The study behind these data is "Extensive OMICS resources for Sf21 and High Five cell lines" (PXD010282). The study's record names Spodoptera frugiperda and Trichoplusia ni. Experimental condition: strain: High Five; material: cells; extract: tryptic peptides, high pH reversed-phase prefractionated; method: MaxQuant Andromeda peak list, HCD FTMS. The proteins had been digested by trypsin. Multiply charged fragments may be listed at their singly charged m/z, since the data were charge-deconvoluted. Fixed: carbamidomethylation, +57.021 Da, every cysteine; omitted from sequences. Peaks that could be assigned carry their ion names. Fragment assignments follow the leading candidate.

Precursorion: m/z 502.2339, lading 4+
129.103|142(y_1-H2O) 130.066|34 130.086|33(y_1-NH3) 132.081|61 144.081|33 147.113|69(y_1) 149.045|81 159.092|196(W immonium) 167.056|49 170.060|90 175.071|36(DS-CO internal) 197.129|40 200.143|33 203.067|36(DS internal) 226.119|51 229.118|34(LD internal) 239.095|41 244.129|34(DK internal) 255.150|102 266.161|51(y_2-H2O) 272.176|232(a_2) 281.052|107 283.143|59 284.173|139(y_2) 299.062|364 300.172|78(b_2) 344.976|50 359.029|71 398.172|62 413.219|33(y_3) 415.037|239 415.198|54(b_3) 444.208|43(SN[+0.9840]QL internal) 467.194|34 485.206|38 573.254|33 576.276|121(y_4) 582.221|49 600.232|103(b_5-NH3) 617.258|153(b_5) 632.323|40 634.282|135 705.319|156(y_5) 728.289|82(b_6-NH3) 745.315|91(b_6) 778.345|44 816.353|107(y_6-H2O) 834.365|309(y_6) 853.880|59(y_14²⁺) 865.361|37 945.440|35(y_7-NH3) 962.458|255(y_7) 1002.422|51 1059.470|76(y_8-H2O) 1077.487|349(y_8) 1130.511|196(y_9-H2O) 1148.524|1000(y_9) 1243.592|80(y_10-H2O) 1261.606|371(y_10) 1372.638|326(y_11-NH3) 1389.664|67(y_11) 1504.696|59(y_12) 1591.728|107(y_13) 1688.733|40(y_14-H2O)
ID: WLDSN[+0.9840]QLADKEEYEHK 95%
PTMs: deamidation on N5
Chemical formula: C88H128N22O32
Theoretical neutral mass: 2004.9065 Da
Mass error: -0.0 ppm
Intensity explained: 73%
Measured neutral mass: 2004.906 Da
Residues the ladder does not order: W1-L2